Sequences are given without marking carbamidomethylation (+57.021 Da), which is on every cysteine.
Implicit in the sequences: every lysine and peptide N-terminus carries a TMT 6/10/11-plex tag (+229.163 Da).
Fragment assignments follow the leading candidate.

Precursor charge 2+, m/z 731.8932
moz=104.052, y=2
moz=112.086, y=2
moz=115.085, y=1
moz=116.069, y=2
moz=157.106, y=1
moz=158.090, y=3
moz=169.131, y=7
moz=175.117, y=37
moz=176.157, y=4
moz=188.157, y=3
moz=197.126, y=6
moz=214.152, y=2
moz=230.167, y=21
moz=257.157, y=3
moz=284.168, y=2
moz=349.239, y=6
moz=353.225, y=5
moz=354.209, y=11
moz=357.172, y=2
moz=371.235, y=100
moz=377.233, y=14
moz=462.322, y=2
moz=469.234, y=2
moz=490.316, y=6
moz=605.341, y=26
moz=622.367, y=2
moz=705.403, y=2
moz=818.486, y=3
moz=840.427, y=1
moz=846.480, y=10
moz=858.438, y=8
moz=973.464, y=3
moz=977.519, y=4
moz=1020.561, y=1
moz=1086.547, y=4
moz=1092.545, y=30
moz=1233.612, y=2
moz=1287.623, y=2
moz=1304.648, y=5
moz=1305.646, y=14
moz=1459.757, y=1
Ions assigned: 104.052 imm(M), 112.086 imm(R-NH3), 157.106 y1-H2O, 158.090 y1-NH3, 169.131 internal PV-CO, 175.117 y1, 197.126 internal PV, 230.167 intact tag, 257.157 y2-NH3, 349.239 a1, 353.225 y3-H2O, 354.209 y3-NH3, 357.172 internal LDQ, 371.235 y3, 377.233 b1, 462.322 a2, 469.234 y4-NH3, 490.316 b2, 605.341 b3, 818.486 a5, 840.427 y7-H2O, 846.480 b5, 858.438 y7, 973.464 y8, 977.519 b6, 1086.547 y9, 1092.545 b7
Proposed sequence: FLDQLMDPVR
Assignment confidence: 99%
Calculated monoisotopic mass: 1461.7853 Da | Matched intensity: 88% | Source protein: Tyrosine--tRNA ligase (NEMVEDRAFT_v1g217910, A7SV20) | Protein positions: 326-335 | Residues whose order the peaks leave open: Q4-L5, P8-V9

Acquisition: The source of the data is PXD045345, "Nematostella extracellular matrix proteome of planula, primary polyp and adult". This sample is of Nematostella vectensis origin. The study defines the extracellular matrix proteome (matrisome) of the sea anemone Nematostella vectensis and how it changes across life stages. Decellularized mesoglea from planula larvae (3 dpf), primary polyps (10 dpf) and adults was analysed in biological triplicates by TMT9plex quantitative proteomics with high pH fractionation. Sample conditions: material: decellularized mesoglea (extracellular matrix). Proteolysis was carried out with trypsin. Run on Q Exactive.